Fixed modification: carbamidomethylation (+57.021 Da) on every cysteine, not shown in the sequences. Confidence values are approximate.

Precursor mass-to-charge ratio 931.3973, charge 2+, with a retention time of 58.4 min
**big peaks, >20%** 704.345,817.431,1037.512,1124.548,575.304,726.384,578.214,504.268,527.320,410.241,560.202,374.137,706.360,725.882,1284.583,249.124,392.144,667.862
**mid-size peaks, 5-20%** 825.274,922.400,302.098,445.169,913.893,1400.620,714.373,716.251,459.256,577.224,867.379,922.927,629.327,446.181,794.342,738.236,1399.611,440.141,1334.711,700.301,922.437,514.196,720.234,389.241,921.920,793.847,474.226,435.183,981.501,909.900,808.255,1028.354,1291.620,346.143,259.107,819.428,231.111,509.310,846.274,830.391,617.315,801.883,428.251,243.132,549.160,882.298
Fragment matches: 249.124 (a2); 259.107 (b2-H2O); 302.098 (int. DAD); 374.137 (b3-H2O); 389.241 (y3); 392.144 (b3); 445.169 (b4-H2O); 504.268 (y4); 560.202 (b5-H2O); 575.304 (y5); 578.214 (b5); 700.301 (y12++); 704.345 (y6); 720.234 (b6-H2O); 738.236 (b6); 808.255 (b7-NH3); 817.431 (y7); 825.274 (b7); 882.298 (b8); 922.400 (p-H2O++); 1037.512 (y9); 1124.548 (y10); 1284.583 (y11); 1399.611 (y12); 1400.620 (y12 M+1)
Likeliest peptide: Q[+0.9840]FDADCSGYIEADELK (prob. 0.99)
Modifications: deamidation on Q1 | Calculated mass: 1860.7724 Da | Precursor error: +4.1 ppm | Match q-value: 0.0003 | Residues whose order the peaks leave open: Q1-D3, E14-K16

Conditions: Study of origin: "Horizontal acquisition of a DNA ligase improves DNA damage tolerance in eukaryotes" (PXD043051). Taxon: Adineta vaga. Sample details: material: whole animal soluble protein extract. The peptides come from proteins digested with trypsin. Spectra from timsTOF Pro.